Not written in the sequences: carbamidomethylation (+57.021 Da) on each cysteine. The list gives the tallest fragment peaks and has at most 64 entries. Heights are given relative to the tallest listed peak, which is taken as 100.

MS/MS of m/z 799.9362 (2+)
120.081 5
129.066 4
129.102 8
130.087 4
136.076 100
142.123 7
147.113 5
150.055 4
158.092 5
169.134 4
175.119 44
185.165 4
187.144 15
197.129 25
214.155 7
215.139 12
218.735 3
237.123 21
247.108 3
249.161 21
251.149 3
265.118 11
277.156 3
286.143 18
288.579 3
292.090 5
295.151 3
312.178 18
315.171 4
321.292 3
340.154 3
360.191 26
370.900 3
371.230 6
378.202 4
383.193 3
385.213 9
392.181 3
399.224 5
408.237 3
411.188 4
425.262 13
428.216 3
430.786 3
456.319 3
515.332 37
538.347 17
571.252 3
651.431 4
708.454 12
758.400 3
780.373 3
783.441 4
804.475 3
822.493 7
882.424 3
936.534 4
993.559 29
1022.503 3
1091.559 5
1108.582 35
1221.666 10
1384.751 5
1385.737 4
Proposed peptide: ITYIDGNNGILLHR
Confidence: near certain
PTMs: none
Chemical formula: C71H115N21O21
Error: +0.1 ppm
Matched intensity: 70%
Protein match: Citrate synthase (gltA, B4ESQ4)
Measured neutral mass: 1597.858 Da
Residues the ladder does not order: I1-T2
What each peak is: 136.076 immonium Y, 158.092 y1-NH3, 175.119 y1, 187.144 a2, 197.129 b2-H2O, 215.139 b2, 237.123 internal TY-CO, 247.108 internal TY-H2O, 249.161 internal YI-CO, 251.149 internal LH, 265.118 internal TY, 277.156 internal YI, 295.151 y2-NH3, 312.178 y2, 360.191 b3-H2O, 378.202 b3, 392.181 internal YID, 408.237 y3-NH3, 425.262 y3, 538.347 y4, 651.431 y5, 708.454 y6, 822.493 y7, 936.534 y8, 993.559 y9, 1091.559 y10-NH3, 1108.582 y10, 1221.666 y11

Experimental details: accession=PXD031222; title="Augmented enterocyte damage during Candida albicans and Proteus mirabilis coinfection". Species in the dataset: Candida albicans and Proteus mirabilis HI4320. The peptides come from proteins digested with trypsin. Data acquired on Q Exactive HF.